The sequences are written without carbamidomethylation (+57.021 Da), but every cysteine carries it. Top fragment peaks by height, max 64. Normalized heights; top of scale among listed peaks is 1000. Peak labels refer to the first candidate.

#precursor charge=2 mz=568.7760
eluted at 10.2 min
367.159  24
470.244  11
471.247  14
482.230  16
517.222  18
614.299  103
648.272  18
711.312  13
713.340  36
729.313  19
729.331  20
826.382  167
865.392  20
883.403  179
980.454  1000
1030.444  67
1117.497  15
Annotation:
- y4, 470.244
- y6 +GS, 614.299
- y7 +D, 729.331
- y8 +P, 826.382
- y9 +G, 883.403
- y10 +P, 980.454
- y7-18, 711.312
- y9-18, 865.392
- internal-PGPD, 367.159
Peptide call: GVPGPDGSHTGR (99%)
Chemical formula: C46H73N17O17
Calculated mass: 1135.5370 Da
Precursor mass error: +0.4 ppm
Bonds covered: 6 of 11
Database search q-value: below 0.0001
Protein's organism: Caulobacter vibrioides
Order taken from the database: G1-V2, G7-S8, H9-R12

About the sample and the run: Organism: Caulobacter vibrioides NA1000. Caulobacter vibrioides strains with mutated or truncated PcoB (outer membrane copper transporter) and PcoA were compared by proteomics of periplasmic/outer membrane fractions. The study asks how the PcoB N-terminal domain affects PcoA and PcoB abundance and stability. Recorded for this sample: strain: NA1000; medium: PYE. Protease for the digest: trypsin. Measured on timsTOF Pro.